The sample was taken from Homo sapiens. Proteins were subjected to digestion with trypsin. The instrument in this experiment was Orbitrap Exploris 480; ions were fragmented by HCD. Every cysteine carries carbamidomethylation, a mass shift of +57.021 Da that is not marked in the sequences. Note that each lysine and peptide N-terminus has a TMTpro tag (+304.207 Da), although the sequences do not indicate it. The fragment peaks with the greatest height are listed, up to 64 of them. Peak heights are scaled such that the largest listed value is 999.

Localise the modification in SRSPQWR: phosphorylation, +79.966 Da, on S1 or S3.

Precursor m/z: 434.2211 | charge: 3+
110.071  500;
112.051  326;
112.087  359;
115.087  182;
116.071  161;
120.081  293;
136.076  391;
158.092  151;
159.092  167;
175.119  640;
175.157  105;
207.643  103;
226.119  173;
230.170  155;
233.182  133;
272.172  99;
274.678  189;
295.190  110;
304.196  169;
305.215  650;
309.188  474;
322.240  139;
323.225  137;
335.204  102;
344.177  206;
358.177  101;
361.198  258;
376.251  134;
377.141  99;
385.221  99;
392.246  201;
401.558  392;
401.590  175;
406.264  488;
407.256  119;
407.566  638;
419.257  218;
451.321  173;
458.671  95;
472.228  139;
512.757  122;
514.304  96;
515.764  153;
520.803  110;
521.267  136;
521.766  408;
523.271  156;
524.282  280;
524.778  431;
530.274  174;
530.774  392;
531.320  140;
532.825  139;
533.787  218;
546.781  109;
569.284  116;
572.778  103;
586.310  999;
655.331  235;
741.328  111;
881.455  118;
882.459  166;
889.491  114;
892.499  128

The site is S3, that is, SRS(+79.97)PQWR. What is seen for b2++ at 274.678 and b1 at 392.246 fits S3 and does not fit S1.

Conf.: 99%
Peaks accounted for: 112.087: immonium R-NH3; 158.092: y1-NH3; 159.092: immonium W; 175.119: y1; 274.678: b2++; 305.215: cleaved tag; 309.188: b3-H3PO4++; 358.177: b3++; 361.198: y2; 392.246: b1; 401.558: precursor-H3PO4+++; 472.228: y3-NH3; 531.320: b2-NH3; 569.284: y4-NH3; 586.310: y4; 655.331: y5-H3PO4